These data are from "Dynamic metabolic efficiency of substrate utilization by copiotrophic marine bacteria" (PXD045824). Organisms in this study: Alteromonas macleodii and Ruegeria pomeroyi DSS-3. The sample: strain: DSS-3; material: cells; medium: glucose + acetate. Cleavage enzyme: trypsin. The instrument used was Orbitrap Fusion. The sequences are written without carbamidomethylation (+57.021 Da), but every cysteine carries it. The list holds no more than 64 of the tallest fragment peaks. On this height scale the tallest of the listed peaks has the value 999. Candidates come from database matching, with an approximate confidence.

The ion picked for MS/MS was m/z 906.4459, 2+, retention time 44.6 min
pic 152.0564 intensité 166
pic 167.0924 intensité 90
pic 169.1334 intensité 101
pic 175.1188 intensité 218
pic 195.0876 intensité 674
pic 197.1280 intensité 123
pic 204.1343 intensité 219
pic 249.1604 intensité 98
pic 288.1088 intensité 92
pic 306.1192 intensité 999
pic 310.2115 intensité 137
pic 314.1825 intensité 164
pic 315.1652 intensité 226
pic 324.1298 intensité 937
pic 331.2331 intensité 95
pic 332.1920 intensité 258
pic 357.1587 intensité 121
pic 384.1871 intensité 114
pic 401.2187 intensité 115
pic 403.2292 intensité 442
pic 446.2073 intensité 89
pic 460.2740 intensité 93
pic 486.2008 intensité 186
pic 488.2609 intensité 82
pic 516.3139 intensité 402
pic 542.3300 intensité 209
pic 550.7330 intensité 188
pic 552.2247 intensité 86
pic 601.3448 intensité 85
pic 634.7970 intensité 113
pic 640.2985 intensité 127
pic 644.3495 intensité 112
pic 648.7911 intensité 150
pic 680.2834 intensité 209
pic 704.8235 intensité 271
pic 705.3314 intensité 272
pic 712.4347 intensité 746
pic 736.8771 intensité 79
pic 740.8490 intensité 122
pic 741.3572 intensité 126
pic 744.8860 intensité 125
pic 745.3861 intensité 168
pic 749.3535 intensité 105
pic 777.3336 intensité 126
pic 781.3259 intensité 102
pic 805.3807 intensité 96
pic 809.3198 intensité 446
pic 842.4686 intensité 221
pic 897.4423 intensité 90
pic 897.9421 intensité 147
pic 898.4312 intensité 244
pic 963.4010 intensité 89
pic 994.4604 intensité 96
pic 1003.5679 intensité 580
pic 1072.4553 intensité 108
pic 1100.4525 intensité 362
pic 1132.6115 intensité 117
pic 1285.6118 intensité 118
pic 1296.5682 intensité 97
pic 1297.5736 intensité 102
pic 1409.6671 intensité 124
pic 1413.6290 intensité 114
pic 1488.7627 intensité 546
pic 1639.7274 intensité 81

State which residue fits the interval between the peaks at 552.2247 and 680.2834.
The difference is 128.0587, which corresponds to glutamine (Q), residue mass 128.0586.

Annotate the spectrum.
204.1343 y2 +GK; 332.1920 y3 +Q; 403.2292 y4 +A; 516.3139 y5 +L; 712.4347 y7 +PV; 1003.5679 y10 +PGH; 1132.6115 y11 +E; 1488.7627 y14 +PMQ; 744.8860 y14 2+; 195.0876 b2 +HG; 324.1298 b3 +E; 552.2247 b5 +PM; 680.2834 b6 +Q; 809.3198 b7 +E; 963.4010 b9 +PG; 1100.4525 b10 +H; 550.7330 b10 2+; 1296.5682 b12 +PV; 648.7911 b12 2+; 1409.6671 b13 +L; 705.3314 b13 2+; 740.8490 b14 2+ +A; 314.1825 y3-H2O; 315.1652 y3-NH3; 306.1192 b3-H2O; 167.0924 a2; 781.3259 a7; 1072.4553 a10; 897.4423 p-H2O 2+; 897.9421 p-NH3 2+; 169.1334 internal-PV-CO; 197.1280 internal-PV; 310.2115 internal-PVL; 357.1587 internal-PMQ; 486.2008 internal-EPMQ; 488.2609 internal-PGHPV; 601.3448 internal-PGHPVL; 741.3572 b14 2+ 13C; 745.3861 y14 2+ 13C; 1297.5736 b12 13C

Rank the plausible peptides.
HGEPMQEPGHPVLAQGK
Chance of being right: 99%
Could also be: -

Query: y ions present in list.
y2, y3, y4, y5, y7, y10, y11 and y14.

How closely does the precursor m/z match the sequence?
From the calculated m/z, 906.4465, an error of -0.7 ppm follows.

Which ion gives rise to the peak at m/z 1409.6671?
The peak at m/z 1409.6671 comes from b13, that is, the first 13 residues (HGEPMQEPGHPVL), charge 1+.